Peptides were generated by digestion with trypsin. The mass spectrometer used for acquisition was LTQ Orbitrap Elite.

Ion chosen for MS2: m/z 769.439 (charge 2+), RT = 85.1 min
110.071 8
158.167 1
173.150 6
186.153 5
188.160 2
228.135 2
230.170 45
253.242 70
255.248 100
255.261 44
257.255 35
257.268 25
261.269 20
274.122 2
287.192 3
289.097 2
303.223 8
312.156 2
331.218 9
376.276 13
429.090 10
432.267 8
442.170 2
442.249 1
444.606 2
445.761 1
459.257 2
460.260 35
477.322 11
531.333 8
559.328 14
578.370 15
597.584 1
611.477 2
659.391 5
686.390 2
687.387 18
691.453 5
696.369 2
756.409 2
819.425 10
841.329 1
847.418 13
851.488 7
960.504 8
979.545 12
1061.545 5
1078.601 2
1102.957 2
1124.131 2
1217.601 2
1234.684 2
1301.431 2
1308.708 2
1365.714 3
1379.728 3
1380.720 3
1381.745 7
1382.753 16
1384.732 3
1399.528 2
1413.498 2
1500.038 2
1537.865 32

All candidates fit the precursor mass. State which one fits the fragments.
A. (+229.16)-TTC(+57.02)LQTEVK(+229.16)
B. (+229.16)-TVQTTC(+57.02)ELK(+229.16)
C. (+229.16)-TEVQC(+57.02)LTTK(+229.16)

C = (+229.16)-TEVQC(+57.02)LTTK(+229.16). Matched b and y ions: 3 for A, 3 for B and 14 for C.

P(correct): 99%
Interpreted peaks:
tag ion	230.170
a1	303.223
b1	331.218
y1	376.276
a2	432.267
b2-H2O	442.249
b2	460.260
y2	477.322
a3	531.333
b3	559.328
y3	578.370
a4	659.391
b4	687.387
y4	691.453
a5	819.425
b5	847.418
y5	851.488
b6	960.504
y6	979.545
b7	1061.545
y7	1078.601
precursor	1537.865